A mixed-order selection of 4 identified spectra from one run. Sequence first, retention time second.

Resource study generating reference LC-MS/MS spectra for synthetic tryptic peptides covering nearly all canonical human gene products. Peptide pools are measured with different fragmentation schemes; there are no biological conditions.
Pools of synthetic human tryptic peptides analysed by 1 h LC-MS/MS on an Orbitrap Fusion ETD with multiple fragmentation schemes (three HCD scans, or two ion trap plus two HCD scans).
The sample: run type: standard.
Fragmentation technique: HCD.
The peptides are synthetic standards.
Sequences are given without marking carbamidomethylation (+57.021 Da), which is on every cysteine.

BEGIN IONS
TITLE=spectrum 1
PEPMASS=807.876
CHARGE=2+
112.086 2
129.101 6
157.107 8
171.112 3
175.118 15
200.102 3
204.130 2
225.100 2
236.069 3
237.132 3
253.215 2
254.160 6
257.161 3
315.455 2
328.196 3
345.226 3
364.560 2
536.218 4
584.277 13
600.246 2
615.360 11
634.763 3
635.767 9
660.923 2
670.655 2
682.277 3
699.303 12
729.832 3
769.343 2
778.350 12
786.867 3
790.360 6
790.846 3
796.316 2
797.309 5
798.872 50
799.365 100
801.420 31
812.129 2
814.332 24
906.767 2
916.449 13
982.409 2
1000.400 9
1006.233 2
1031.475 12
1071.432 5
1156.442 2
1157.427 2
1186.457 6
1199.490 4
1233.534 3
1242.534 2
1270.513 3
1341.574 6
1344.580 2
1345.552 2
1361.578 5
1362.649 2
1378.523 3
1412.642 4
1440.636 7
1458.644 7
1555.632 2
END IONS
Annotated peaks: 175.118 y1 +R | 345.226 y3 +AV | 615.360 y6 +AQA | 801.420 y8 +GE | 916.449 y9 +D | 1031.475 y10 +D | 1233.534 y12 +SD | 1361.578 y13 +Q | 1458.644 y14 +P | 729.832 y14^2 | 254.160 b2 +RP | 584.277 b5 +QSD | 699.303 b6 +D | 814.332 b7 +D | 1000.400 b9 +GE | 1071.432 b10 +A | 536.218 b10^2 | 1199.490 b11 +Q | 600.246 b11^2 | 1270.513 b12 +A | 635.767 b12^2 | 1341.574 b13 +A | 1440.636 b14 +V | 157.107 y1-H2O | 257.161 y2-NH3 | 328.196 y3-NH3 | 1344.580 y13-NH3 | 237.132 b2-NH3 | 682.277 b6-NH3 | 796.316 b7-H2O | 797.309 b7-NH3 | 1242.534 a12 | 1412.642 a14 | 798.872 p-H2O^2 | 799.365 p-NH3^2 | 171.112 int AV | 200.102 int AQ | 112.086 immonium R-NH3
Ranking: {"RPQSDDDGEAQAAVR": "99%"}
tR = 14.0 min

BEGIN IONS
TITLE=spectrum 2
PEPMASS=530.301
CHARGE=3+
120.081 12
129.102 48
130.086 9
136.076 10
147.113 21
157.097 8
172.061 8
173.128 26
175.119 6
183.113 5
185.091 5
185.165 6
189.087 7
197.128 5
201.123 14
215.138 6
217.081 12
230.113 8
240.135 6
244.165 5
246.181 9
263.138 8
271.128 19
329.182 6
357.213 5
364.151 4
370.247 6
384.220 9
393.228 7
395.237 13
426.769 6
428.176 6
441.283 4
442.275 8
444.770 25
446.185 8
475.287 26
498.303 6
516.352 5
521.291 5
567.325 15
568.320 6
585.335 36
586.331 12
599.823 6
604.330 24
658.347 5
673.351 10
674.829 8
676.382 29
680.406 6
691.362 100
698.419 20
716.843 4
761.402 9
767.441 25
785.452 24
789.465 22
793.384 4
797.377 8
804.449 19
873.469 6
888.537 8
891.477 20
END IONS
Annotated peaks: 147.113 y1 +K | 246.181 y2 +V | 475.287 y4 +TQ | 604.330 y5 +E | 691.362 y6 +S | 804.449 y7 +L | 891.477 y8 +S | 370.247 b3 +KQL | 441.283 b4 +A | 498.303 b5 +G | 585.335 b6 +S | 698.419 b7 +L | 785.452 b8 +S | 393.228 b8^2 | 129.102 y1-H2O | 130.086 y1-NH3 | 357.213 y3-NH3 | 673.351 y6-H2O | 873.469 y8-H2O | 240.135 b2-NH3 | 120.081 b2-H2O^2 | 567.325 b6-H2O | 680.406 b7-H2O | 767.441 b8-H2O | 384.220 b8-H2O^2 | 599.823 b12-NH3^2 | 173.128 int SL-CO | 183.113 int SL-H2O | 189.087 int SE-CO | 201.123 int SL | 217.081 int SE | 230.113 int TQ | 329.182 int TQV | 446.185 int SETQ
Ranking: {"KQLAGSLSLSETQVK": "99%"}
tR = 29.4 min

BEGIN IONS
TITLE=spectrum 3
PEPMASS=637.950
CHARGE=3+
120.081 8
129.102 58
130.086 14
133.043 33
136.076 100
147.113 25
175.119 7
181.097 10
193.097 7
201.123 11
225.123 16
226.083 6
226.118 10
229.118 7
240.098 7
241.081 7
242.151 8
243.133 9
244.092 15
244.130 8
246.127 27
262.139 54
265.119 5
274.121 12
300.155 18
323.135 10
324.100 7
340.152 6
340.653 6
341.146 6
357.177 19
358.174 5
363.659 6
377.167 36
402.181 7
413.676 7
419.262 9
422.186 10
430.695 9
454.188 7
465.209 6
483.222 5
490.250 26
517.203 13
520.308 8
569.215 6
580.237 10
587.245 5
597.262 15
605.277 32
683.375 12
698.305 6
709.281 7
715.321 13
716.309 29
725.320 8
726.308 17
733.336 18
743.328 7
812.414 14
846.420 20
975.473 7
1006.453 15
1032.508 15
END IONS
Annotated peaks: 147.113 y1 +K | 262.139 y2 +D | 377.167 y3 +D | 490.250 y4 +I | 605.277 y5 +D | 733.336 y6 +Q | 846.420 y7 +L | 1006.453 y8 +C | 743.328 b6 | 129.102 y1-H2O | 130.086 y1-NH3 | 244.130 y2-H2O | 715.321 y6-H2O | 716.309 y6-NH3 | 240.098 b2-H2O | 241.081 b2-NH3 | 483.222 b4-NH3 | 597.262 b5-NH3 | 725.320 b6-H2O | 726.308 b6-NH3 | 363.659 b6-NH3^2 | 201.123 int DI-CO | 226.083 int NE-H2O | 229.118 int DI | 242.151 int LQ | 244.092 int NE | 246.127 int CL-CO | 274.121 int CL | 324.100 int YC | 357.177 int LQD | 402.181 int CLQ | 133.043 immonium C(cam) | 136.076 immonium Y
Ranking: {"QEKNNEYCLQDIDDK": "99%"}
tR = 26.9 min

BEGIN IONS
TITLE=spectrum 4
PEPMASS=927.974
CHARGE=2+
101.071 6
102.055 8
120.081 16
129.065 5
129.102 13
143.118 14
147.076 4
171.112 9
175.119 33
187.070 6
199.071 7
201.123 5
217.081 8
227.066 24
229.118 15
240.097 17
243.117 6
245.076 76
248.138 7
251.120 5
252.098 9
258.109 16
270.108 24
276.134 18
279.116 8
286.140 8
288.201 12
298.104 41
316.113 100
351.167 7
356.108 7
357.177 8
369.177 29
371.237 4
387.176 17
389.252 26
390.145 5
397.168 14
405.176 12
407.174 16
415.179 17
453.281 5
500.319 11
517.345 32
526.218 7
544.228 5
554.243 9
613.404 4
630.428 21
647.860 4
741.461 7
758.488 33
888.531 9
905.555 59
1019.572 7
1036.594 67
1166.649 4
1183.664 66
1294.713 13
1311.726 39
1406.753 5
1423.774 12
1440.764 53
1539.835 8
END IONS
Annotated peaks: 175.119 y1 +R | 288.201 y2 +L | 389.252 y3 +T | 517.345 y4 +K | 630.428 y5 +I | 758.488 y6 +Q | 905.555 y7 +F | 453.281 y7^2 | 1036.594 y8 +M | 1183.664 y9 +F | 1311.726 y10 +Q | 1440.764 y11 +E | 1539.835 y12 +V | 245.076 b2 +ED | 316.113 b3 +A | 415.179 b4 +V | 544.228 b5 +E | 371.237 y3-H2O | 500.319 y4-NH3 | 613.404 y5-NH3 | 741.461 y6-NH3 | 888.531 y7-NH3 | 1019.572 y8-NH3 | 227.066 b2-H2O | 298.104 b3-H2O | 397.168 b4-H2O | 526.218 b5-H2O | 102.055 a1 | 217.081 a2 | 143.118 int AV-CO | 171.112 int AV | 187.070 int DA | 201.123 int VE-CO | 229.118 int VE | 240.097 int EQ-H2O | 248.138 int QF-CO | 251.120 int FM-CO | 258.109 int EQ | 276.134 int QF | 279.116 int FM | 286.140 int DAV | 357.177 int VEQ | 405.176 int EQF | 407.174 int QFM | 554.243 int QFMF | 101.071 immonium Q | 120.081 immonium F
Ranking: {"EDAVEQFMFQIKTLR": "99%"}
tR = 52.8 min